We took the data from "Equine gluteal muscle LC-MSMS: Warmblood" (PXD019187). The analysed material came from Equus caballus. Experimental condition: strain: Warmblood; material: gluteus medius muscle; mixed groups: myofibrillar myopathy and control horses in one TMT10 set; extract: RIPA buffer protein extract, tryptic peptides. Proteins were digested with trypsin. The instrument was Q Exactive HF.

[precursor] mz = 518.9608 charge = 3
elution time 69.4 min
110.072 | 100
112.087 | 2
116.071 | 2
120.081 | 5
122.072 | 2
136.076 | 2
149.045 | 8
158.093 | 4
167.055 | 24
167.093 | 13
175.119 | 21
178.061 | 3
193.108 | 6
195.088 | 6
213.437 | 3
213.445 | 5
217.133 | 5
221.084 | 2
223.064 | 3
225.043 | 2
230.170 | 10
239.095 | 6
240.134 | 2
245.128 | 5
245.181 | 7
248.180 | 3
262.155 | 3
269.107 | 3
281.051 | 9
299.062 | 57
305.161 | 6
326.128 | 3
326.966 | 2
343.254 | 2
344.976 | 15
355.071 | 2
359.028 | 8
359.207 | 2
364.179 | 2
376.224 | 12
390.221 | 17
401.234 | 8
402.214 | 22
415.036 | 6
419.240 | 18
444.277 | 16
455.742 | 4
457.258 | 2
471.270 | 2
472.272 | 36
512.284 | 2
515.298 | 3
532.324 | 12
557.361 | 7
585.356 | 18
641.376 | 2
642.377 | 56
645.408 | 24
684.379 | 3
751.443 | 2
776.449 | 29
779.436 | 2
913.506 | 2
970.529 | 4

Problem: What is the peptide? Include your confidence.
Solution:
  (tmt)-GGGAIGHMLLPFR (prob. 99%)

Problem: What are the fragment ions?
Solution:
| m/z | ion |
|---|---|
| 175.12 | y1 |
| 419.24 | y3 |
| 532.32 | y4 |
| 645.41 | y5 |
| 776.45 | y6 |
| 913.51 | y7 |
| 457.26 | y7++ |
| 970.53 | y8 |
| 401.23 | b3 |
| 472.27 | b4 |
| 585.36 | b5 |
| 642.38 | b6 |
| 779.44 | b7 |
| 390.22 | b7++ |
| 455.74 | b8++ |
| 512.28 | b9++ |
| 158.09 | y1-NH3 |
| 305.16 | y2-NH3 |
| 402.21 | y3-NH3 |
| 515.30 | y4-NH3 |
| 444.28 | a4 |
| 557.36 | a5 |
| 751.44 | a7 |
| 167.09 | int(GH-CO) |
| 195.09 | int(GH) |
| 217.13 | int(ML-CO) |
| 245.13 | int(ML) |
| 269.11 | int(HM) |
| 326.13 | int(GHM) |
| 110.07 | immonium H |
| 112.09 | immonium R-NH3 |
| 120.08 | immonium F |
| 230.17 | cleaved tag |

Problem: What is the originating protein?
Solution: Short chain dehydrogenase/reductase family 39U member 1 (SDR39U1, A0A9L0S8Y2), residues 204 to 216.